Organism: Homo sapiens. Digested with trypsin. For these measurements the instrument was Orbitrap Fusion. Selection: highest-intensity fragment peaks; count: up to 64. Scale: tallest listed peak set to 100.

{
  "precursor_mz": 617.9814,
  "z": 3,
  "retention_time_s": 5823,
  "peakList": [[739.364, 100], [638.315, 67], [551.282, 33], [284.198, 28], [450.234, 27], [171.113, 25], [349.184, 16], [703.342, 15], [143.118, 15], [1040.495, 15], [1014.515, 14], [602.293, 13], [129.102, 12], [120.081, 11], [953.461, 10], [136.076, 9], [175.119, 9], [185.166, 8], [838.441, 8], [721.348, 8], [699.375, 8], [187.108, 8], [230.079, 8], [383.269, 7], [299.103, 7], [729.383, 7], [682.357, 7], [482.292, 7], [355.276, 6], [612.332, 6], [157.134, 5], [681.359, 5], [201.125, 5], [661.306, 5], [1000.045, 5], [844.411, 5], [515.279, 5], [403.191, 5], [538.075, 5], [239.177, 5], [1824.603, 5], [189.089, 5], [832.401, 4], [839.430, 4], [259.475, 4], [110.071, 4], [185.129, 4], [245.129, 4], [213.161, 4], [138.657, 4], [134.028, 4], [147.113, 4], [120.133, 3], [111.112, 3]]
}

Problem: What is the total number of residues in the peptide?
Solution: A total of 18 residues.

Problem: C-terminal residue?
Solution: That is arginine (R).

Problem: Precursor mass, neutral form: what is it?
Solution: Take the m/z, subtract 1.00728, multiply what remains by 3, and you get 1850.922 Da.

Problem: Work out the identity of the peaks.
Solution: 143.12 is a2, 157.13 is internal-AL-CO, 171.11 is b2, 175.12 is y1, 185.13 is internal-AL, 185.17 is internal-LV-CO, 189.09 is internal-TS, 201.13 is internal-SL, 213.16 is internal-LV, 230.08 is internal-ND, 245.13 is y2-NH3, 284.20 is b3, 349.18 is y3, 355.28 is a4, 383.27 is b4, 450.23 is y4, 551.28 is y5, 612.33 is b6, 638.32 is y6, 681.36 is b7-H2O, 682.36 is b7-NH3, 699.38 is b7, 721.35 is y7-H2O, 739.36 is y7, 838.44 is y8, 953.46 is y9, 1014.52 is b10, 1040.50 is y10

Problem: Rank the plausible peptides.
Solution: VALVNDSLSDVTSTTSSR (high)

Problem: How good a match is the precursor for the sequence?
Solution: Calc. m/z 617.9813, error +0.1 ppm.

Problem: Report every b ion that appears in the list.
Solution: b2, b3, b4, b6, b7 and b10.

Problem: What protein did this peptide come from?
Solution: Zinc finger CCCH-type antiviral protein 1 (ZC3HAV1, Q7Z2W4), residues 486 to 503.

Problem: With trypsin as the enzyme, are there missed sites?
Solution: None.